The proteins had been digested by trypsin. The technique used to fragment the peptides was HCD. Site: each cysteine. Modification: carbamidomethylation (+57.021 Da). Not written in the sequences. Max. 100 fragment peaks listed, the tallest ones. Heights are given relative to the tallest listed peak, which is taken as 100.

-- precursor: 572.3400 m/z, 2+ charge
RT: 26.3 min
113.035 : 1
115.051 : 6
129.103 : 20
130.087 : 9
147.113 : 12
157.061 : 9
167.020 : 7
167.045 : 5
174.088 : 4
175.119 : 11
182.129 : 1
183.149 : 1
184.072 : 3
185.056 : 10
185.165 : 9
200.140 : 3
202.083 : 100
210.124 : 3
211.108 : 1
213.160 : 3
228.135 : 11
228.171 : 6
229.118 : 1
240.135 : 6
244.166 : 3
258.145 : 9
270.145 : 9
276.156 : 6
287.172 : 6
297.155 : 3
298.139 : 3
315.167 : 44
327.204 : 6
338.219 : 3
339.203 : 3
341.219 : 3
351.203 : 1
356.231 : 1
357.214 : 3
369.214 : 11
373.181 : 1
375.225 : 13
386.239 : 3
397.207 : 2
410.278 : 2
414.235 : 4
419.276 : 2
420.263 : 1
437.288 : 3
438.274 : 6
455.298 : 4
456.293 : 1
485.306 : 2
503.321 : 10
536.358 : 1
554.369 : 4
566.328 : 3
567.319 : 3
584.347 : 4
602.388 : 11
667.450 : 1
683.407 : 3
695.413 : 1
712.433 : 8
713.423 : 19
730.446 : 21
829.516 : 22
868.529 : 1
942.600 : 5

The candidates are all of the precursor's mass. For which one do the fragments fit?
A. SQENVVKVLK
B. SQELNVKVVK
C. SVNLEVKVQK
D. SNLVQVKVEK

Answer D: SNLVQVKVEK.

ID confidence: 99%
Annotation:
  129.103 y1-H2O
  130.087 y1-NH3
  147.113 y1
  174.088 a2
  184.072 b2-H2O
  185.056 b2-NH3
  185.165 internal-LV-CO
  200.140 internal-NL-CO
  202.083 b2
  211.108 internal-VE-H2O
  213.160 internal-LV
  228.135 internal-NL
  228.171 internal-VK
  229.118 internal-VE
  258.145 y2-H2O
  276.156 y2
  287.172 a3
  297.155 b3-H2O
  298.139 b3-NH3
  315.167 b3
  327.204 internal-NLV
  341.219 internal-LVQ
  356.231 internal-QVK
  357.214 y3-H2O
  375.225 y3
  386.239 a4
  397.207 b4-NH3
  414.235 b4
  455.298 internal-VQVK
  485.306 y4-H2O
  503.321 y4
  602.388 y5
  712.433 y6-H2O
  713.423 y6-NH3
  730.446 y6
  829.516 y7
  868.529 b8
  942.600 y8